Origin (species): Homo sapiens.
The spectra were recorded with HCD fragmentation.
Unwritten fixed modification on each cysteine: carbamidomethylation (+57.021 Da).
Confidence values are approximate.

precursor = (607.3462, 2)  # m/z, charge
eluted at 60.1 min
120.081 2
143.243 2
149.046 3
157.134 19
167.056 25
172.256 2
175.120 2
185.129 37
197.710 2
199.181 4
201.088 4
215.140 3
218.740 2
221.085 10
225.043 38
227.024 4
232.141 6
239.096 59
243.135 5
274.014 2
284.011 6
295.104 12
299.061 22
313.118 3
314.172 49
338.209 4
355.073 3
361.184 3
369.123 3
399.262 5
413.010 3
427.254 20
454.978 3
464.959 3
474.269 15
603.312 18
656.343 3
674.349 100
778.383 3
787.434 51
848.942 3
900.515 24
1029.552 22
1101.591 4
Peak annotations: 157.134 = a2, 175.120 = y1, 185.129 = b2, 201.088 = AE internal, 215.140 = EL-CO internal, 232.141 = y2, 243.135 = EL internal, 314.172 = b3, 361.184 = y3, 399.262 = a4, 427.254 = b4, 474.269 = y4, 603.312 = y5, 656.343 = y6-H2O, 674.349 = y6, 787.434 = y7, 900.515 = y8, 1029.552 = y9
Peptide call: LAELIAELEGR
Match probability: 99%
Elemental formula: C53H92N14O18; Matched intensity: 63%; Bonds covered: 9 of 10; Observed mass: 1212.678 Da; Order not fixed by the main ion series: L1-A2